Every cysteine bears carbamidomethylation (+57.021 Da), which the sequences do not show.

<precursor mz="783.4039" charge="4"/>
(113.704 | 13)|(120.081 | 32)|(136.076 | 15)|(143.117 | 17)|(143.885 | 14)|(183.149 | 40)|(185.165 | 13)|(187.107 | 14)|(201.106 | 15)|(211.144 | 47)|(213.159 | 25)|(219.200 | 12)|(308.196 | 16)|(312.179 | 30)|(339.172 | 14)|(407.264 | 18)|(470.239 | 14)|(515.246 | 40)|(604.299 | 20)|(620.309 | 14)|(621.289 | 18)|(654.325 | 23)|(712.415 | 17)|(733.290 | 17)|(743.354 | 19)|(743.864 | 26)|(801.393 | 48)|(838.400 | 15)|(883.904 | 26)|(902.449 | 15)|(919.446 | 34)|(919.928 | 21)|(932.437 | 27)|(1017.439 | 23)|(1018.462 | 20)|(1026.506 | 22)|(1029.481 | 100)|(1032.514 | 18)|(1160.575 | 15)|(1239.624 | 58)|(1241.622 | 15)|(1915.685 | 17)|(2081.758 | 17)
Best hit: YAHM(ox)VDVGQVGVNVPIPVPLPMFSFTGSR
P(correct): 90%
Chemical formula: C143H220N36O39S2
Calculated mass: 3129.5780 Da
Mass error: +2.7 ppm
Explained intensity: 52%
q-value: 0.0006
Protein match: Methylmalonate-semialdehyde/malonate-semialdehyde dehydrogenase [acylating], mitochondrial (Aldh6a1, Q02253)
What each peak is:
immonium F 120.081
immonium Y 136.076
internal PI-CO 183.149
internal PI 211.144
internal PIP 308.196
internal VPIP 407.264
y9++ 515.246
y11++ 620.309
y6 654.325
b6 733.290
b14++ 743.354
y7 801.393
y8 932.437
b9 1017.439
y9 1029.481
y11 1239.624

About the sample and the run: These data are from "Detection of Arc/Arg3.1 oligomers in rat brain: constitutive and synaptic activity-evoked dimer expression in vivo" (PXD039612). The material is from Rattus norvegicus. The proteins were cleaved with trypsin. Spectra were acquired by HCD fragmentation; the instrument was Orbitrap Exploris 480.